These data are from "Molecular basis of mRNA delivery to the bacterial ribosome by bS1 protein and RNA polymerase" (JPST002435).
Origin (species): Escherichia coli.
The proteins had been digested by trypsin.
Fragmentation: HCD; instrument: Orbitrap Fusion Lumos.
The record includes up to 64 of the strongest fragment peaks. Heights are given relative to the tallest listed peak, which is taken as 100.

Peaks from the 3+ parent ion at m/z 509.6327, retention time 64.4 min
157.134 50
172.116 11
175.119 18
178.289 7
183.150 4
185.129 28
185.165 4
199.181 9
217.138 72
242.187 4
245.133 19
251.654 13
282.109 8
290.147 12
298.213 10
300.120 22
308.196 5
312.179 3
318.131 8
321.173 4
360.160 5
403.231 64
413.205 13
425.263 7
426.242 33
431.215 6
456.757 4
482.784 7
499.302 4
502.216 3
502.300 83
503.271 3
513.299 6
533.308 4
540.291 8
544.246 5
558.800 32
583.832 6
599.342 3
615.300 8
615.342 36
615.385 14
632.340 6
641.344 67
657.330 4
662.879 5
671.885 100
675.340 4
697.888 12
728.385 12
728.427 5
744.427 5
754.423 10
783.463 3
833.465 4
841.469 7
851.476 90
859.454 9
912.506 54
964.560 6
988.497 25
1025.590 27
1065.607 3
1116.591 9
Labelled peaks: 175.119 y1 | 290.147 y2 | 403.231 y3 | 502.300 y4 | 251.654 y4++ | 615.385 y5 | 308.196 y5++ | 744.427 y6 | 859.454 y7 | 988.497 y8 | 1116.591 y9 | 558.800 y9++ | 615.342 y10++ | 671.885 y11++ | 728.427 y12++ | 185.129 b2 | 298.213 b3 | 783.463 b7 | 912.506 b8 | 456.757 b8++ | 1025.590 b9 | 513.299 b9++ | 662.879 y11-H2O++ | 157.134 a2 | 242.187 int. LK | 502.216 int. KEDE
Proposed peptide: ALLLKEDEIVIDR
Certainty: almost certain
Runners-up: none found
Modified residues: none | Chemical formula: C68H119N17O22 | Monoisotopic mass: 1525.8716 Da | Explained intensity: 55% | Backbone bonds with an ion: 12 of 12 | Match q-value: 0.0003 | Source protein: Phosphoenolpyruvate-protein phosphotransferase (ptsI, P08839) | Position in protein: 16-28 | Protein's organism: Escherichia coli
Likely interfering peptide: MIDTTLPLTDIHR [z=3] - 245.133 b2 | 312.179 y2 | 360.160 b3 | 425.263 y3 | 540.291 y4 | 675.340 b6 | 754.423 y6 | 851.476 y7 | 964.560 y8 | 1065.607 y9